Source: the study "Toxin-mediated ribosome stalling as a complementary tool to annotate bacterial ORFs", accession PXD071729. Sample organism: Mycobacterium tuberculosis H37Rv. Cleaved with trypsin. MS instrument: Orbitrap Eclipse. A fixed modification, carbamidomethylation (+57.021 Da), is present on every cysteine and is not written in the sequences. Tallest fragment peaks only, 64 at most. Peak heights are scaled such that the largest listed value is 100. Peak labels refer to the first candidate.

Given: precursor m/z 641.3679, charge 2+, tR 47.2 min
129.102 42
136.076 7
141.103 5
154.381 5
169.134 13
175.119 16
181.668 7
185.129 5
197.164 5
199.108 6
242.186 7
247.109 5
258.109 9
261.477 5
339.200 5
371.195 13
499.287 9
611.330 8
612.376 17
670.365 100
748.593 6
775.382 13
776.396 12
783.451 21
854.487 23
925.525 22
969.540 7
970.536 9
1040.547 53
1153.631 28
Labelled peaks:
ion	m/z
y1 +R	175.119
y6	670.365
y7 +L	783.451
y8 +A	854.487
y9 +A	925.525
y10 +D	1040.547
y11 +L	1153.631
b2 +KL	242.186
b5 +DAA	499.287
b6 +L	612.376
b3-H2O	339.200
internal-AL	185.129
internal-DAA	258.109
internal-LDAA	371.195
Best match: KLDAALPQAQAR
Estimated confidence: very high
Modifications: none | Calculated monoisotopic mass: 1280.7201 Da | Error: +0.9 ppm | Species: Mycobacterium tuberculosis | Observed mass: 1280.721 Da | Order not shown by the fragments: P7-A11